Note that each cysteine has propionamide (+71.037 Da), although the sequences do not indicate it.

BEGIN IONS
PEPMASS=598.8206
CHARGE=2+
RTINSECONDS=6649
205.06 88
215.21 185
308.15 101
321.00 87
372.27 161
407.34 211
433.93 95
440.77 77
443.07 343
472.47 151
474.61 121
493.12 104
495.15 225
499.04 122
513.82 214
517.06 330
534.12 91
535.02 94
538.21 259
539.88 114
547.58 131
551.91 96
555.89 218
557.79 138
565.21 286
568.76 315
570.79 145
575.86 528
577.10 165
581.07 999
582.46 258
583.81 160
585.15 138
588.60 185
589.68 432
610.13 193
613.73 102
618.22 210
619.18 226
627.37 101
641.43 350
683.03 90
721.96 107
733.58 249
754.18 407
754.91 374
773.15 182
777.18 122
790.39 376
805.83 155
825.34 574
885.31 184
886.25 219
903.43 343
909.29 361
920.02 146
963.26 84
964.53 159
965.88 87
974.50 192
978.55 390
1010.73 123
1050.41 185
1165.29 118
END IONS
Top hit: ADNAALAYLFK [high, 99%]
Formula: C56H85N13O16
Calculated monoisotopic mass: 1195.6237 Da
Precursor mass error: +2.4 ppm
Matched intensity: 29%
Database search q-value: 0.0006
From protein: Glyceraldehyde-3-phosphate dehydrogenase (gap_2, A0ABQ0EBS4)
Residues: 36-46
Taxon: Desulfovibrio falkowii
Annotation: 372.27 (b4) | 407.34 (y3) | 443.07 (b5) | 538.21 (b6-H2O) | 589.68 (prec-H2O++) | 627.37 (b7) | 641.43 (y5) | 754.18 (y6) | 790.39 (b8) | 825.34 (y7) | 885.31 (b9-H2O) | 903.43 (b9) | 1010.73 (y9) | 1050.41 (b10)

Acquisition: Sample origin: Desulfovibrio falkowii. Conditions of this sample: strain: G11 (DSM 7057); material: cells; medium: heterotrophic (acetate/H2/CO2/sulphate); time: late exponential phase. Proteins were proteolysed with trypsin. Instrument used: LTQ Orbitrap. Fragmentation used: CID. The fragment scans are low resolution (about ±0.5 m/z).